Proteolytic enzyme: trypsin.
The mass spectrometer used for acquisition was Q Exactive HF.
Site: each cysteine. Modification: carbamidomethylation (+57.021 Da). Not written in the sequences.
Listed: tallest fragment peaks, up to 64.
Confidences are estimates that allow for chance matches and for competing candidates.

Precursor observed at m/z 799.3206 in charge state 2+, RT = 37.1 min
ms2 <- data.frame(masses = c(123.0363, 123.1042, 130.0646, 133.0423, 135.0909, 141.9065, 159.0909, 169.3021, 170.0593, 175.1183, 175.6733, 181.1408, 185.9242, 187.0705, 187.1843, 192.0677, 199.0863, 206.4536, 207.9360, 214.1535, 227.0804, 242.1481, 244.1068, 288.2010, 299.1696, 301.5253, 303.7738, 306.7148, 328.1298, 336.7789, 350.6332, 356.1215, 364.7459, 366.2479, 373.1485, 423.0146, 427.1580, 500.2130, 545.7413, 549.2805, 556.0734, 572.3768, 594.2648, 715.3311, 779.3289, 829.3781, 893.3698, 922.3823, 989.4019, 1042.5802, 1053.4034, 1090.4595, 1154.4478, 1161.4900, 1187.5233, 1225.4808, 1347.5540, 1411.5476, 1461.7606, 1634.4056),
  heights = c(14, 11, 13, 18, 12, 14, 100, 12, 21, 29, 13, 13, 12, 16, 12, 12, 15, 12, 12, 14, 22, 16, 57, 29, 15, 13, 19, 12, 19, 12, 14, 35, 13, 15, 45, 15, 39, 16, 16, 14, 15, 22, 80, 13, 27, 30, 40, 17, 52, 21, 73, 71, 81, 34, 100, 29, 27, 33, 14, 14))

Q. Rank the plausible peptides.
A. WGEATCNDDNM(+15.99)LR - very high

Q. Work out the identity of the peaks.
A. imm W 159.0909; y9 1154.4478; y8 1053.4034; b2 244.1068; y8-CH4SO 989.4019; b3 373.1485; y7 893.3698; y10-CH4SO 1161.4900; y12 1411.5476; y7-CH4SO 829.3781; y2 288.2010; y1 175.1183; y10 1225.4808; y6 779.3289; y12-CH4SO 1347.5540; imm C(cam) 133.0423; y4 549.2805; y6-CH4SO 715.3311

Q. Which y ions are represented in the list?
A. y1, y2, y4, y6, y7, y8, y9, y10 and y12.